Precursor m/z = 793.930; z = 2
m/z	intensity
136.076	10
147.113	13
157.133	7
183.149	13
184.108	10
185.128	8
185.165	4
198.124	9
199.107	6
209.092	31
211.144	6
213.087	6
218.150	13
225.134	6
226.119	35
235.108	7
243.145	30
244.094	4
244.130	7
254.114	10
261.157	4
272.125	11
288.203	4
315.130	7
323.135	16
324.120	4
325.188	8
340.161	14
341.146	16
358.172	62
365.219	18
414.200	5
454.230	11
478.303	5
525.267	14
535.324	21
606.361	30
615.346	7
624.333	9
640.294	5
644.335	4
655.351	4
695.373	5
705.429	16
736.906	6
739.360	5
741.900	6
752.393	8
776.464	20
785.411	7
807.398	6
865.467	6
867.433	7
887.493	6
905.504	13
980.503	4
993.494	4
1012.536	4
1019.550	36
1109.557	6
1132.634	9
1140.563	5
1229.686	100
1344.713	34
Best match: NKDPINEAVAGLFAK
Match confidence: very strong, 99%
Elemental formula: C71H115N19O22
Matched intensity: 75%
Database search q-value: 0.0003
Observed mass: 1585.845 Da
Ions assigned: 147.11 [y1+], 218.15 [y2+], 365.22 [y3+], 478.30 [y4+], 535.32 [y5+], 606.36 [y6+], 705.43 [y7+], 776.46 [y8+], 905.50 [y9+], 1019.55 [y10+], 1132.63 [y11+], 1229.69 [y12+], 615.35 [y12++], 1344.71 [y13+], 736.91 [y14++], 243.15 [b2+], 358.17 [b3+], 1109.56 [b11+], 887.49 [y9-H2O+], 225.13 [b2-H2O+], 226.12 [b2-NH3+], 340.16 [b3-H2O+], 341.15 [b3-NH3+], 785.41 [parent-NH3++], 183.15 [internal PI-CO], 211.14 [internal PI], 213.09 [internal DP], 244.09 [internal NE], 244.13 [internal KD], 261.16 [internal LF], 315.13 [internal NEA], 325.19 [internal PIN], 414.20 [internal NEAV], 454.23 [internal PINE], 525.27 [internal PINEA], 624.33 [internal PINEAV]

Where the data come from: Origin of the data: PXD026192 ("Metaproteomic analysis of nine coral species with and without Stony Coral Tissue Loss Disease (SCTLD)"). Experimental condition: organism: Dichocoenia stokesii; material: coral nubbin (tissue with skeleton). The proteins underwent trypsin digestion. Acquisition instrument: Orbitrap Fusion Lumos.